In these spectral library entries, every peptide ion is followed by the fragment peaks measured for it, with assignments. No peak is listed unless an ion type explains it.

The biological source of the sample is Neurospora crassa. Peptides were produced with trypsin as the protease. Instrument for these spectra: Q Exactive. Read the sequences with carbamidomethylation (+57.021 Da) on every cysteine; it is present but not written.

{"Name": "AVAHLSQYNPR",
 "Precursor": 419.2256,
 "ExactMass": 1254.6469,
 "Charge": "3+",
 "peakList": [[101.07,845,"immonium Q"],[110.07,3606,"immonium H"],[112.09,491,"immonium R-NH3"],[136.08,10000,"immonium Y"],[143.12,1168,"a2"],[158.09,1214,"y1-NH3"],[175.12,4199,"y1"],[242.15,357,"b3"],[255.15,471,"y2-NH3"],[272.17,539,"y2"],[338.18,472,"HLS internal"],[386.21,456,"y3"],[549.28,416,"y4"],[764.36,363,"y6"],[877.45,378,"y7"]]}
Match confidence: 90%

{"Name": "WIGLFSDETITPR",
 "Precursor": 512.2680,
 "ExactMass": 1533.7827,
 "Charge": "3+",
 "peakList": [[102.06,2001,"immonium E"],[120.08,10000,"immonium F"],[159.09,3367,"immonium W"],[175.12,3242,"y1"],[255.15,3423,"y2-NH3"],[272.17,6475,"y2"],[300.17,1067,"b2"],[318.18,635,"GLF internal"],[357.19,1871,"b3"],[373.22,5195,"y3"],[486.30,3813,"y4"],[587.35,3328,"y5"],[698.39,1192,"y6-H2O"],[716.39,666,"y6"]]}
Match confidence: 99%

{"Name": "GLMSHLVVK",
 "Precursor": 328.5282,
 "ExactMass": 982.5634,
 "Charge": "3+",
 "peakList": [[104.05,2766,"immonium M"],[110.07,2649,"immonium H"],[129.10,2708,"y1-H2O"],[130.09,2815,"y1-NH3"],[143.12,10000,"a2"],[147.11,2710,"y1"],[171.11,693,"b2"],[185.16,294,"LV-CO internal"],[207.09,166,"SH-H2O internal"],[213.16,621,"LV internal"],[223.15,619,"HL-CO internal"],[225.10,1732,"SH internal"],[228.17,138,"y2-H2O"],[246.18,1311,"y2"],[251.15,1804,"HL internal"],[298.20,1359,"y5++"],[320.17,417,"b6++"],[338.13,563,"MSH-H2O internal"],[338.18,2351,"SHL internal"],[341.71,1157,"y6++"],[345.25,817,"y3"],[350.22,845,"HLV internal"],[356.14,1415,"MSH internal"],[407.24,376,"y7++"],[419.24,166,"b8++"],[437.25,1609,"SHLV internal"],[449.29,422,"HLVV internal"],[458.33,1129,"y4"],[469.22,1218,"LMSH internal"],[595.39,476,"y5"],[682.42,948,"y6"]]}
Match confidence: 99%